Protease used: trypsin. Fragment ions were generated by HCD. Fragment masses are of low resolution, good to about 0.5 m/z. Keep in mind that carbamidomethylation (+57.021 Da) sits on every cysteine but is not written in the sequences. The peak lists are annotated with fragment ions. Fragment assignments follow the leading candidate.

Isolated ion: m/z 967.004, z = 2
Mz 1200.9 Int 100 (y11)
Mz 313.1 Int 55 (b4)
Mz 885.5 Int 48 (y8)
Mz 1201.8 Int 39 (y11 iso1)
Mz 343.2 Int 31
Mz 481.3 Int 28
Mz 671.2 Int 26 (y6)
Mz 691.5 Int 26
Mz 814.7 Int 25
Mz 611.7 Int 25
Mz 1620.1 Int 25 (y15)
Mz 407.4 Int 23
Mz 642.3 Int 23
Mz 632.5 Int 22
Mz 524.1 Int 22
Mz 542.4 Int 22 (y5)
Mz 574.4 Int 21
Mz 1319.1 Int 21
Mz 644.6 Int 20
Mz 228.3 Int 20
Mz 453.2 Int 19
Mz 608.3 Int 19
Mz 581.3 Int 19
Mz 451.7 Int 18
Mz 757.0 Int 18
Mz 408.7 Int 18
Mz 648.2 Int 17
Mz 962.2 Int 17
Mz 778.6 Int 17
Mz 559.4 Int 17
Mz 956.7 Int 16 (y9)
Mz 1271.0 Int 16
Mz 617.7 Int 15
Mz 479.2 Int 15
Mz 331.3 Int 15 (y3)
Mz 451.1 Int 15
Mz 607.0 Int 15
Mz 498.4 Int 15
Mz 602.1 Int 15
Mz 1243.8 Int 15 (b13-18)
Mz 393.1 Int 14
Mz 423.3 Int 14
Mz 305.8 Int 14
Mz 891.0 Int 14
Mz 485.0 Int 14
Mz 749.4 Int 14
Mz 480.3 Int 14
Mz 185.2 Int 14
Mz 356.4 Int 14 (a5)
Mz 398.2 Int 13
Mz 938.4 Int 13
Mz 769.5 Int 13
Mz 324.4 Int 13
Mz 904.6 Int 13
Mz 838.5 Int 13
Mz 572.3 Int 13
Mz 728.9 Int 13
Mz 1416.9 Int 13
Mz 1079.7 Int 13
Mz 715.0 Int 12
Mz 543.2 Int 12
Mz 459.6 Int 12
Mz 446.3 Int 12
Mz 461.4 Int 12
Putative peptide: AGALAANYPFATIEPNVGR at M+1
Estimated probability: 45%
Close rivals: another sequence or form (confidence 55%)
Observed mass: 1931.993 Da (M+1 peak)